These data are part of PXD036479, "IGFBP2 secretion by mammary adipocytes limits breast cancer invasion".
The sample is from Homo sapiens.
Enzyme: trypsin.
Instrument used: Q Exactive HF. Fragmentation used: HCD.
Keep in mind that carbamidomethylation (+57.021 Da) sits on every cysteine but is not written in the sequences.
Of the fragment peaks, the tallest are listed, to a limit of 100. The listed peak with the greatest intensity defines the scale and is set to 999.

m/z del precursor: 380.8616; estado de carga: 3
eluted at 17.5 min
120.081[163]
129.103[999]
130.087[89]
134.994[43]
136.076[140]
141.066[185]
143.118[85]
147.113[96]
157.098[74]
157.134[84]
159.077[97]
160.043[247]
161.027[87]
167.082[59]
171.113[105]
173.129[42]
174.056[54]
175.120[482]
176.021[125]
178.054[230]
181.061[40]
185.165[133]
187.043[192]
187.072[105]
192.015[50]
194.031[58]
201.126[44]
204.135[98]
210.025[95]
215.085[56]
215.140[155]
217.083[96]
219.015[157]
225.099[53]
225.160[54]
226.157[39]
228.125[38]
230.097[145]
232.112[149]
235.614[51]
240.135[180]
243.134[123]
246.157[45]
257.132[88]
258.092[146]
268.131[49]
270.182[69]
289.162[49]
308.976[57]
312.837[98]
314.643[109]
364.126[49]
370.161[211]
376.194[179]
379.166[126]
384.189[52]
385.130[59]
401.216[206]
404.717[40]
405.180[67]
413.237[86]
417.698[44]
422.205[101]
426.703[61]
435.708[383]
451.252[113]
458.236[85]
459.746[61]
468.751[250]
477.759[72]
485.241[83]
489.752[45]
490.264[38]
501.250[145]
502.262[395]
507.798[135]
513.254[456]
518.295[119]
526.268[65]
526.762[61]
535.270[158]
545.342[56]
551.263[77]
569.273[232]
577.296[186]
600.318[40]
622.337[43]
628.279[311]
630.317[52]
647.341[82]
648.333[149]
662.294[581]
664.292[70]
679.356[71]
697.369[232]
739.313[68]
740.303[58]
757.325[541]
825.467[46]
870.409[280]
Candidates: {"ADEKKFW[Dioxidation]GK": 0.90}
Modified residues: dioxidation on W7 | Calculated monoisotopic mass: 1139.5611 Da | Intensity explained: 23% | Bonds covered: 8 of 8 | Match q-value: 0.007 | Protein match: Albumin (ALB, P02769) | Organism: Bos taurus | Order not shown by the fragments: none
Peak annotations: 120.08 (imm F), 129.10 (y1-H2O), 130.09 (y1-NH3), 147.11 (y1), 159.08 (a2), 187.07 (b2), 204.14 (y2), 405.18 (y3-NH3), 413.24 (y6²⁺), 422.21 (y3), 468.75 (y7-H2O²⁺), 477.76 (y7²⁺), 526.27 (y8-H2O²⁺), 526.76 (y8-NH3²⁺), 535.27 (y8²⁺), 551.26 (y4-H2O), 569.27 (y4), 697.37 (y5), 825.47 (y6)